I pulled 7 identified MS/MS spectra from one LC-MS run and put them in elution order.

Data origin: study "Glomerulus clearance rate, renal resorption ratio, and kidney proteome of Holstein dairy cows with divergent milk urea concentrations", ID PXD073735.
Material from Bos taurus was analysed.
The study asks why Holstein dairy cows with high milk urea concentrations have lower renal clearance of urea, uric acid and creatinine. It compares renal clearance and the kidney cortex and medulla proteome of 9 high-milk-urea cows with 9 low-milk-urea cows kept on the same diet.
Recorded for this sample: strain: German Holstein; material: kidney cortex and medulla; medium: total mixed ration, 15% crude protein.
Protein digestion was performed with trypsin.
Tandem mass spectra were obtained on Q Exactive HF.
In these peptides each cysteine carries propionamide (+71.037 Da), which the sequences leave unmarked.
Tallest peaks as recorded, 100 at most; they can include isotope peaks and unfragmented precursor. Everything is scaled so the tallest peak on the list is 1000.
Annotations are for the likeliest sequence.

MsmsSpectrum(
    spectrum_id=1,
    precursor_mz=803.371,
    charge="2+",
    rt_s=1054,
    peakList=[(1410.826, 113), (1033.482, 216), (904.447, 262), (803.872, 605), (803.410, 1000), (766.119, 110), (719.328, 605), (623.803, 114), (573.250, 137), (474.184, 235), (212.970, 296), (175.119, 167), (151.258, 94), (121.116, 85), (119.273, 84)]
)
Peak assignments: 175.119 y1; 474.184 b4; 573.250 b5; 623.803 y12^2; 719.328 y7; 904.447 y9; 1033.482 y10
Likeliest peptide: (ac)-STENVEGKPTSSGDR, high, 90%
Mods: acetylation on the N-terminus

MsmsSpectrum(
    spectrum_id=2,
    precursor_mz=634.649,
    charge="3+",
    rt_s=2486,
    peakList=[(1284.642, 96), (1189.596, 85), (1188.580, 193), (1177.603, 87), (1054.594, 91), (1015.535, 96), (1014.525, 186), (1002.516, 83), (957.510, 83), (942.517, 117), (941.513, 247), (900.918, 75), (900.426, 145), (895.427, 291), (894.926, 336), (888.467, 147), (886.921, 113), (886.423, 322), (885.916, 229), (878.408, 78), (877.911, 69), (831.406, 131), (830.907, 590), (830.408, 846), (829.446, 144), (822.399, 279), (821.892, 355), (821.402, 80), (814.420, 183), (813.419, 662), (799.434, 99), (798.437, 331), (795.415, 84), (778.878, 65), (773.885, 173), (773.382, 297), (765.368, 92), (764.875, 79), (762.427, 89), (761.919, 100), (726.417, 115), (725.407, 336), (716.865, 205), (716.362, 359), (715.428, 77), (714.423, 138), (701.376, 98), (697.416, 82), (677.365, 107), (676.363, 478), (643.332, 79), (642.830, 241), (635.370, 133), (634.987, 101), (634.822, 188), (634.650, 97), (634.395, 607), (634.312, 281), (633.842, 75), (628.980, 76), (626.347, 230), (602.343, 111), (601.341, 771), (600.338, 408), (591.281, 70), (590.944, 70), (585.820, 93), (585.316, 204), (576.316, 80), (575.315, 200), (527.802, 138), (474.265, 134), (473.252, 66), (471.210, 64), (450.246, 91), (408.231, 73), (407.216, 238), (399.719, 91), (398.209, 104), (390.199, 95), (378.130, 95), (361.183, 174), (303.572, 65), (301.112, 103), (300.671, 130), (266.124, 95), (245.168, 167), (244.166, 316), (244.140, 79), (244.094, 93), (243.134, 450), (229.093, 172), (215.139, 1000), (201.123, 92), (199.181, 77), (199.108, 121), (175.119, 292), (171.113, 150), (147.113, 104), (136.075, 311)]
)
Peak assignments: 171.113 internal LG; 175.119 y1; 215.139 a2; 229.093 internal NN; 243.134 b2; 244.094 internal EN; 244.140 b2 M+1; 361.183 y3; 378.130 internal FDD; 398.209 y7-H2O^2; 407.216 y7^2; 474.265 y4; 527.802 y9^2; 575.315 y5; 576.316 y5 M+1; 585.316 y10^2; 585.820 y10^2 M+1; 628.980 precursor-NH3^3; 634.650 precursor^3; 634.987 precursor^3 M+1; 642.830 y11^2; 643.332 y11^2 M+1; 676.363 y6; 677.365 y6 M+1; 716.362 y12^2; 716.865 y12^2 M+1; 764.875 y13-NH3^2; 773.382 y13^2; 773.885 y13^2 M+1; 795.415 y7-H2O; 813.419 y7; 814.420 y7 M+1; 821.402 y14-H2O^2; 821.892 y14-NH3^2; 822.399 y14-NH3^2 M+1; 830.408 y14^2; 830.907 y14^2 M+1; 831.406 y14^2 M+2; 885.916 y15-H2O^2; 886.423 y15-NH3^2; 886.921 y15-NH3^2 M+1; 894.926 y15^2; 895.427 y15^2 M+1; 941.513 y8; 942.517 y8 M+1; 1054.594 y9; 1284.642 y11
Likeliest peptide: LENNFDDIKHTTLGER, very high, 99%
Mods: none

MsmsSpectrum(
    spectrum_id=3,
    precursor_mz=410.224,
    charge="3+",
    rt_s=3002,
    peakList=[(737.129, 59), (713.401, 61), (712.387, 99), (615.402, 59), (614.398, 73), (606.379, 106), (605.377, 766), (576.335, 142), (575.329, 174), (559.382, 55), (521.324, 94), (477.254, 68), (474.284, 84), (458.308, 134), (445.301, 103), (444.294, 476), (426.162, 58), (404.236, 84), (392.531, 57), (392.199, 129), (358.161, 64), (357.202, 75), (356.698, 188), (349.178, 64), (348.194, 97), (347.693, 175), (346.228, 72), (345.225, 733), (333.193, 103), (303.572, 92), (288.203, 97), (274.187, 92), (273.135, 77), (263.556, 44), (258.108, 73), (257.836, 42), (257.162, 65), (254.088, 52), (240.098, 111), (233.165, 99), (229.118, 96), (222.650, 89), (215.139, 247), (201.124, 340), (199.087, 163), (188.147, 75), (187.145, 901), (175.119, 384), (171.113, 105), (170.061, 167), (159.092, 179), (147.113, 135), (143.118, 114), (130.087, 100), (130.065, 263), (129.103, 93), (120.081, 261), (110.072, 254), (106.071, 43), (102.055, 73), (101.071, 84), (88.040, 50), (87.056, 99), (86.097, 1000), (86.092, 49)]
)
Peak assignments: 86.097 imm L/I; 88.040 a1; 101.071 imm Q; 102.055 imm E; 175.119 y1; 201.124 a2; 222.650 y4^2; 229.118 b2; 257.162 y2-NH3; 274.187 y2; 345.225 y3; 346.228 y3 M+1; 358.161 b3; 444.294 y4; 445.301 y4 M+1; 614.398 y6; 615.402 y6 M+1
Likeliest peptide: DLEQEGLVAVR, very high, 99%
Mods: none

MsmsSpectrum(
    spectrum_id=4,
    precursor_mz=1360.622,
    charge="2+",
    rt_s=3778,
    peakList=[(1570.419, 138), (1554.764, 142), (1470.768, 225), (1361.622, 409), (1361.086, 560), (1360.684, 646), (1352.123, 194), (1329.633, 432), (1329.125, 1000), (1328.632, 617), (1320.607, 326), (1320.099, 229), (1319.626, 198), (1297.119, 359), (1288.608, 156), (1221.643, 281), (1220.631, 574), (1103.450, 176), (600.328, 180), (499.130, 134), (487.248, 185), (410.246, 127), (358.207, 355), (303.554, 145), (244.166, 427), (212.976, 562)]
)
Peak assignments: 244.166 y2; 358.207 y3; 487.248 y4; 600.328 y5; 1103.450 b9; 1220.631 y11; 1221.643 y11 M+1; 1352.123 precursor-NH3^2; 1470.768 y13
Likeliest peptide: NPWSM(ox)DENLM(ox)HISYEAGILENPK, high, 90%
Mods: oxidation on M5 and oxidation on M10

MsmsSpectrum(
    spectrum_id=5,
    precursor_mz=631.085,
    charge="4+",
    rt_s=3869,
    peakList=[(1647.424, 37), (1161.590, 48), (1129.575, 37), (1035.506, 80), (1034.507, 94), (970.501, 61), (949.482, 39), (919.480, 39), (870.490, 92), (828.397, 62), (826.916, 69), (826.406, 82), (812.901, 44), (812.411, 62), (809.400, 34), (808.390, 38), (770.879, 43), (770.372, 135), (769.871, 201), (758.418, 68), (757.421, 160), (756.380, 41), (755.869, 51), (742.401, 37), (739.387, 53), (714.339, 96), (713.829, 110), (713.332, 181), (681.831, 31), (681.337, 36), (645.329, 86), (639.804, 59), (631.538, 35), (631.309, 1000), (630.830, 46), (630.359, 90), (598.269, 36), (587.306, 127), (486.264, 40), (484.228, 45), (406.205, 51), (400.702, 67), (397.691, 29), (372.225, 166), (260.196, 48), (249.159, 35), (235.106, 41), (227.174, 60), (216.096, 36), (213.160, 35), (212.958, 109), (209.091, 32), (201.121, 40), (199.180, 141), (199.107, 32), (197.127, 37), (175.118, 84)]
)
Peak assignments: 372.225 y4; 486.264 y5; 587.306 y6; 639.804 b11^2; 713.332 b12^2; 713.829 b12^2 M+1; 757.421 y8; 758.418 y8 M+1; 769.871 b13^2; 770.372 b13^2 M+1; 770.879 b13^2 M+2; 826.406 b14^2; 826.916 b14^2 M+1; 828.397 b7; 870.490 y9
Likeliest peptide: LARDEGWLAEHM(ox)LILGITNPAGK, high, 90%
Mods: oxidation on M12

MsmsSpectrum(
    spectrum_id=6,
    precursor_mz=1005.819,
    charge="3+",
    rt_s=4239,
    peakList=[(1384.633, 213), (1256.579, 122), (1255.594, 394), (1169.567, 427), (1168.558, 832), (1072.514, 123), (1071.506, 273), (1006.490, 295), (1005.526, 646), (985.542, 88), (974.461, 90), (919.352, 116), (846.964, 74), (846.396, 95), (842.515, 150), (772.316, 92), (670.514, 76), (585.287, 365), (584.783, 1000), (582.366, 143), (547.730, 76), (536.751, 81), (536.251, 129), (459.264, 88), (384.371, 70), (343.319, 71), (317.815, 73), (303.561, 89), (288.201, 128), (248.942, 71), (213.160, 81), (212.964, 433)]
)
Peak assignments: 213.160 b2; 288.201 y2; 459.264 y4; 536.251 y9^2; 536.751 y9^2 M+1; 582.366 b6; 584.783 y10^2; 585.287 y10^2 M+1; 842.515 b8; 846.396 y7; 974.461 y8; 1071.506 y9; 1072.514 y9 M+1; 1168.558 y10; 1169.567 y10 M+1; 1255.594 y11; 1384.633 y12
Likeliest peptide: VIAGQIFLDSEESELESPPQEEEGNLR, high, 90%
Mods: none

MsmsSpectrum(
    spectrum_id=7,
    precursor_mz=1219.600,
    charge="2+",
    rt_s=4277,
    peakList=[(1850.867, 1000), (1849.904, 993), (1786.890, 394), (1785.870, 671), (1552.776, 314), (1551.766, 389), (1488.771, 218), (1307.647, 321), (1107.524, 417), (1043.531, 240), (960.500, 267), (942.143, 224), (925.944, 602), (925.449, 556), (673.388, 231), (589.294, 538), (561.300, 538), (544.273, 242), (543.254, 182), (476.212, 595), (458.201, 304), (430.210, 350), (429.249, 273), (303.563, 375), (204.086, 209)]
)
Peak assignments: 458.201 b5-H2O; 476.212 b5; 543.254 internal PNSPF; 561.300 a6; 589.294 b6; 673.388 y7; 925.449 y18^2; 925.944 y18^2 M+1; 960.500 y10; 1043.531 y11-CH4SO; 1107.524 y11; 1307.647 y13; 1551.766 y15; 1552.776 y15 M+1; 1849.904 y18
Likeliest peptide: FGGVDIPNSPFTVM(ox)ATDGEVAAVK, high, 90%
Mods: oxidation on M14